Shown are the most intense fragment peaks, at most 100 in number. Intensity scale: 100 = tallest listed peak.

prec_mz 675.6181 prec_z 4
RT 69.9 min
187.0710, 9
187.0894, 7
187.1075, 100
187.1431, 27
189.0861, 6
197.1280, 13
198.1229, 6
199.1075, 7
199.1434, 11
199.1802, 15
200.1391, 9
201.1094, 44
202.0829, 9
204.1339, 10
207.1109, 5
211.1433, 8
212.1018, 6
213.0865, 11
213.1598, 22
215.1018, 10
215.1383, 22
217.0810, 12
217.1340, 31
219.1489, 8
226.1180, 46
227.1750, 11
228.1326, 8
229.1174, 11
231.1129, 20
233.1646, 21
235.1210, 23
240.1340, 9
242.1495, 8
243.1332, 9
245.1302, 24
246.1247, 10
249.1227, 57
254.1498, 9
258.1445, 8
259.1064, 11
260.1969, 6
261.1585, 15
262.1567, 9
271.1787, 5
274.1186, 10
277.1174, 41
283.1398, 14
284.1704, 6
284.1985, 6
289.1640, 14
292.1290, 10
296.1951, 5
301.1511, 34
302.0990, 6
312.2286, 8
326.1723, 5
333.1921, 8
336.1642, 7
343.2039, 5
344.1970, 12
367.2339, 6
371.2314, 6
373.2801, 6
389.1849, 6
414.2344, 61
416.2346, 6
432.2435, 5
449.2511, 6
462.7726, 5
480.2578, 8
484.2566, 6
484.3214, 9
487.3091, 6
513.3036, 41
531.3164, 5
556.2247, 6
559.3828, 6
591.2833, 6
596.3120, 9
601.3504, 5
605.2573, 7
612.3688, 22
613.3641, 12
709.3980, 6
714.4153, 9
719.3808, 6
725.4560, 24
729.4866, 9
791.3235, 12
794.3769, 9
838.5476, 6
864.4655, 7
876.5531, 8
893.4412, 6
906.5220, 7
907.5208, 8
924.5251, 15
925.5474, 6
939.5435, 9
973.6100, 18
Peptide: SKPHTLFLPQYTDADFILVVLN[-17.0265]GK 0.35
Identified fragments: 187.1075 y2-17 | 198.1229 b2-18 | 199.1075 b2-17 | 204.1339 y2 | 283.1398 y3-18 | 301.1511 y3 | 302.0990 int DAD | 312.2286 int LVV | 336.1642 int PHT | 389.1849 int PQY | 414.2344 y4 | 449.2511 int PHTL | 462.7726 b8^2 | 513.3036 y5 | 605.2573 int PQYTD | 612.3688 y6 | 725.4560 y7 | 838.5476 y8 | 906.5220 b8-18 | 924.5251 b8

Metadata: The peptides result from digestion with trypsin. Fragmented by HCD.